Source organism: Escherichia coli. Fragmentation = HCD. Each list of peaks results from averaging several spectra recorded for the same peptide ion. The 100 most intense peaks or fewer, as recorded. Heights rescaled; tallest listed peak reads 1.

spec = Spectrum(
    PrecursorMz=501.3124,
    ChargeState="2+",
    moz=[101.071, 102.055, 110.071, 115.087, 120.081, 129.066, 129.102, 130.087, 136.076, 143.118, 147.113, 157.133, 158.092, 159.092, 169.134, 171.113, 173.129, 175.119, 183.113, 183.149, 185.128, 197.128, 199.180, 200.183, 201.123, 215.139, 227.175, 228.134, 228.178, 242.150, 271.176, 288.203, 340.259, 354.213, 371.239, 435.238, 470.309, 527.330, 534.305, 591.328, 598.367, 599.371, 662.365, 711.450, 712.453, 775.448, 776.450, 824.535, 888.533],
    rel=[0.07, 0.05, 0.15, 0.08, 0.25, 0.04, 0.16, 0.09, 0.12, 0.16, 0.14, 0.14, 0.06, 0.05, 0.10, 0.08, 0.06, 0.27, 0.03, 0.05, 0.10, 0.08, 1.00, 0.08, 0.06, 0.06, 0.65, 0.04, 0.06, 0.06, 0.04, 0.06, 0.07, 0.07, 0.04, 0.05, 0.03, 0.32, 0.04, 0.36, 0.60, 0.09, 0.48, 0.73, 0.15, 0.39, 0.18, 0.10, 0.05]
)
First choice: LLLAGVM[Oxidation]LR - very high, 99%
PTMs: oxidation on M7; Explained intensity: 78%; Protein match: Bifunctional protein GlmU (glmU, P0ACC7); Protein's organism: Escherichia coli; Order not fixed by the main ion series: none
Peak assignments: 101.071 (int AG-CO), 129.066 (int AG), 157.133 (int LA-CO), 158.092 (y1-NH3+), 175.119 (y1+), 185.128 (int LA), 199.180 (a2+), 200.183 (a2+ isotope), 227.175 (b2+), 228.134 (int AGV), 228.178 (b2+ isotope), 242.150 (int LAG), 271.176 (y2-NH3+), 288.203 (y2+), 340.259 (b3+), 371.239 (y3-CH4SO+), 435.238 (y3+), 470.309 (y4-CH4SO+), 527.330 (y5-CH4SO+), 534.305 (y4+), 591.328 (y5+), 598.367 (y6-CH4SO+), 599.371 (y6-CH4SO+ isotope), 662.365 (y6+), 711.450 (y7-CH4SO+), 712.453 (y7-CH4SO+ isotope), 775.448 (y7+), 776.450 (y7+ isotope), 824.535 (y8-CH4SO+), 888.533 (y8+)